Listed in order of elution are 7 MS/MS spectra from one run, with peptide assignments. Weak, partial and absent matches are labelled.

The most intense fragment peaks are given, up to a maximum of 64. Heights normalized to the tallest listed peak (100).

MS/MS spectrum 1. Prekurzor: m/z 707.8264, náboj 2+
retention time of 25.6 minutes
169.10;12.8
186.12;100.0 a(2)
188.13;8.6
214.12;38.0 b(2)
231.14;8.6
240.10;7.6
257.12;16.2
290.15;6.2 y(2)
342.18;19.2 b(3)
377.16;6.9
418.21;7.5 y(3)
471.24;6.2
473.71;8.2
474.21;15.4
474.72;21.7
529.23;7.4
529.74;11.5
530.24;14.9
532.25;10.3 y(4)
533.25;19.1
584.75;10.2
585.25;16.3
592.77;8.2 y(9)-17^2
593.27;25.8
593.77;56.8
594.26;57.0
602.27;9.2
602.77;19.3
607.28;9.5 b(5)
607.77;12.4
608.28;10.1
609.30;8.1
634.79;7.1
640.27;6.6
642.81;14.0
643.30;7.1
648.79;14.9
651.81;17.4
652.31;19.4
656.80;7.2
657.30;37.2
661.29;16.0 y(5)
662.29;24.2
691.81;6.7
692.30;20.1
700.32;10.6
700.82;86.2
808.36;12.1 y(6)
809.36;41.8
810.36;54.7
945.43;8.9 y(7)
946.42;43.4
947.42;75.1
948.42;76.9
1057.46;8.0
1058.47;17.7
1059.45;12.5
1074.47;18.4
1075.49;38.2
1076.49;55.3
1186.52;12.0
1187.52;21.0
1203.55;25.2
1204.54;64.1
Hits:
- NVQQHFENQRD (good)

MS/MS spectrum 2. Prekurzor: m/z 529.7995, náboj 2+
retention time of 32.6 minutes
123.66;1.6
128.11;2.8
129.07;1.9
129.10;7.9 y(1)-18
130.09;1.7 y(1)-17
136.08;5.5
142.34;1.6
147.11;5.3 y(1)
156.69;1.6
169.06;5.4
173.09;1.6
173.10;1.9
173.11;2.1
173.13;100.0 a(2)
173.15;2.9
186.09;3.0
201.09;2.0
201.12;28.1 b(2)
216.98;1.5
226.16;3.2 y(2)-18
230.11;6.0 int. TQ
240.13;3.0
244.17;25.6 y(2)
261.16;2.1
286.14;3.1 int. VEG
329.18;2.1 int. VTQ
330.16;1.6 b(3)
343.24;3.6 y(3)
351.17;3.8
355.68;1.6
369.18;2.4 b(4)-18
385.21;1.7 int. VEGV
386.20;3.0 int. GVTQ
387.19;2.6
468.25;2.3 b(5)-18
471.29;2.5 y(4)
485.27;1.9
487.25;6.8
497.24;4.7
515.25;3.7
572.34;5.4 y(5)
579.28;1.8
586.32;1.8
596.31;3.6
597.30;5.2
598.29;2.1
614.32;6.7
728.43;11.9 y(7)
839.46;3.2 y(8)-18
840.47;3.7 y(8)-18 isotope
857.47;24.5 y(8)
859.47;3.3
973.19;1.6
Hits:
- TVEGVTQVPK selected as M+1 (firm)

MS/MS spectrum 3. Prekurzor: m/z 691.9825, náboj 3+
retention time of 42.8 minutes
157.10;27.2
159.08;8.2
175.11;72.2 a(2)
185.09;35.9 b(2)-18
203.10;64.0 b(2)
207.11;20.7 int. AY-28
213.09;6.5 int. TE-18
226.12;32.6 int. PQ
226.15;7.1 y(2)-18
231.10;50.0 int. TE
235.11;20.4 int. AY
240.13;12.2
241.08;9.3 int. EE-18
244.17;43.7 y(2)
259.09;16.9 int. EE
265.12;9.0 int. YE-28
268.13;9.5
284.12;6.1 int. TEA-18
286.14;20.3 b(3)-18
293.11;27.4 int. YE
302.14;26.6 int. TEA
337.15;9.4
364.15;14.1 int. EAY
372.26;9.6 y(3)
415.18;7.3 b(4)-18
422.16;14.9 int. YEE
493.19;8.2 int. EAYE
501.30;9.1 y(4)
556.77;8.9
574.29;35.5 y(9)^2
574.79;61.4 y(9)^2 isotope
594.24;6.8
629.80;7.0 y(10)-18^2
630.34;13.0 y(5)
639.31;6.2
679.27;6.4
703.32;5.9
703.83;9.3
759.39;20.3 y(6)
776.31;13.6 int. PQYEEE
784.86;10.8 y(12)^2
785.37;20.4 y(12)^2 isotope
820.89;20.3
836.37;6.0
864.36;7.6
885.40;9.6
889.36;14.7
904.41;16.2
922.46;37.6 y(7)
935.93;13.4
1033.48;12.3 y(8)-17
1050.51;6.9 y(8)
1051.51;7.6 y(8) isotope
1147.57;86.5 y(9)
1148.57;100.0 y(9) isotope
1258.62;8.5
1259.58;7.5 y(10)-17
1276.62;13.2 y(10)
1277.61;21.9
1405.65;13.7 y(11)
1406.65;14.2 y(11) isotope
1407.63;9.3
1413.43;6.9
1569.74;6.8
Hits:
- TTTEAYEEPQYEEEKPK selected as M+2 (firm)

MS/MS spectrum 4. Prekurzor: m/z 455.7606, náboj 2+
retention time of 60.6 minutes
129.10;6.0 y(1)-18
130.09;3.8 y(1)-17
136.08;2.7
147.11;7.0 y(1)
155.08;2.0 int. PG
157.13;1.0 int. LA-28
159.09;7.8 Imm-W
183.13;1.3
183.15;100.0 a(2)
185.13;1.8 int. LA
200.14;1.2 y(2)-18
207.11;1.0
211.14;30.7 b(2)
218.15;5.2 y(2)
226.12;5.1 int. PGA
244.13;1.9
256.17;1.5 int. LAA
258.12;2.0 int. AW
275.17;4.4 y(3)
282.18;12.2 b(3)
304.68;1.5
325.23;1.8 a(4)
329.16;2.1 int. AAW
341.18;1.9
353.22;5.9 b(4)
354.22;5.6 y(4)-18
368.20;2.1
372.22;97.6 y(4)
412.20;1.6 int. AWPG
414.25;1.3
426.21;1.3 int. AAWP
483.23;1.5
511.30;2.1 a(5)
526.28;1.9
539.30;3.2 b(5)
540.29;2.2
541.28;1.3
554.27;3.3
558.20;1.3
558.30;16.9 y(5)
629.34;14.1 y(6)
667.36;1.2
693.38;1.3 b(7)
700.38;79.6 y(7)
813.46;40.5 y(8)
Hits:
- PLAAWPGAK (firm)

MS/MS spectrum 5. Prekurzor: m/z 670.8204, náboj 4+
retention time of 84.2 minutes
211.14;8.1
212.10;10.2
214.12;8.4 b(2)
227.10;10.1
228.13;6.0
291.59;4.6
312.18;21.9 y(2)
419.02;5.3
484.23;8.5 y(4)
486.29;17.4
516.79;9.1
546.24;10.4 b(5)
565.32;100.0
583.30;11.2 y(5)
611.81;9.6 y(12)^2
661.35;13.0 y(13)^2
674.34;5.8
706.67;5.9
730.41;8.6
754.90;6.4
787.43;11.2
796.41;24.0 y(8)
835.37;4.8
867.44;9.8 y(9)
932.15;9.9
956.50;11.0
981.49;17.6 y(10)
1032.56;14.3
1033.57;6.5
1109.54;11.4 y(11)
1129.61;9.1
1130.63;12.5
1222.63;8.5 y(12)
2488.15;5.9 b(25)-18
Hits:
- VNANM(+15.99)PGTEN(+0.98)GAWVLQNAGGVVGDHR (fair)

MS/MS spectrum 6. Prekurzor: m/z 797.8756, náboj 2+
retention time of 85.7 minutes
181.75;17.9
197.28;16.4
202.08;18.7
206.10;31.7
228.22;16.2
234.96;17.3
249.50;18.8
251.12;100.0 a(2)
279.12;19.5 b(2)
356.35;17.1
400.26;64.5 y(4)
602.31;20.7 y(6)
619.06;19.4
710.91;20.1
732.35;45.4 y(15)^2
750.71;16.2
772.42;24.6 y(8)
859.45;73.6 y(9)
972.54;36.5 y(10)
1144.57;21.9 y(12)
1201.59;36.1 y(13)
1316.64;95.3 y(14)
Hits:
- MFN(+0.98)GGDLSGISDGPVK (good)

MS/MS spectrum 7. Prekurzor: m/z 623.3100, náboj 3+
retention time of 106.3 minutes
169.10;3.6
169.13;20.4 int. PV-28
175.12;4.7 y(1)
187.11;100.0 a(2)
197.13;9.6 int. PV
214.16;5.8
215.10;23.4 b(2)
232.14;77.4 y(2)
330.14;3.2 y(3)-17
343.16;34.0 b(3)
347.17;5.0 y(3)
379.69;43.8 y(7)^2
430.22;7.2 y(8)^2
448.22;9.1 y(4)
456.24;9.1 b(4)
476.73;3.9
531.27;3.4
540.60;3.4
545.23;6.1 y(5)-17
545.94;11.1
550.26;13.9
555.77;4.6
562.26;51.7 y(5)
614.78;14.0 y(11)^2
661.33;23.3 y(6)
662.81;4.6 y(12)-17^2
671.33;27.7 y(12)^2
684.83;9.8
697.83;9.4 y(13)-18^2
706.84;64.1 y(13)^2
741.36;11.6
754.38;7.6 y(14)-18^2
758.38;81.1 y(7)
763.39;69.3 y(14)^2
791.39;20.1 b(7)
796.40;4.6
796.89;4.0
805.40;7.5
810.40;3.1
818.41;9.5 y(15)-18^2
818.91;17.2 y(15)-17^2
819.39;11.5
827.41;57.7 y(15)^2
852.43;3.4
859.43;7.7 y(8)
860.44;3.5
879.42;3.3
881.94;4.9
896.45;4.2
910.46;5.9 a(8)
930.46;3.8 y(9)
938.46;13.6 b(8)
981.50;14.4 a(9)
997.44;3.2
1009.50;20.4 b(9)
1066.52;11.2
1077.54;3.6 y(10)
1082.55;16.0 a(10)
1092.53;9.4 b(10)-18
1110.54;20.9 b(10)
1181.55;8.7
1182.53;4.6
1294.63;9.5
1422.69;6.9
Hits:
- DVQLALEFATPVNTDGR with a sodium ion in place of a proton (+21.982 Da); the site is not settled (good)

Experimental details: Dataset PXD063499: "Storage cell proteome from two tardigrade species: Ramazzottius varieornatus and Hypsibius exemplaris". The study's record names Ramazzottius varieornatus and Hypsibius exemplaris. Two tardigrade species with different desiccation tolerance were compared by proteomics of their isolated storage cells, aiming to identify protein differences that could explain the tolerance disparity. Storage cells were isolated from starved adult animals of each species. Sample details: material: storage cells; treatment: starved 48 h. The peptides result from digestion with trypsin. Mass spectrometer Orbitrap Exploris 480, fragmentation HCD.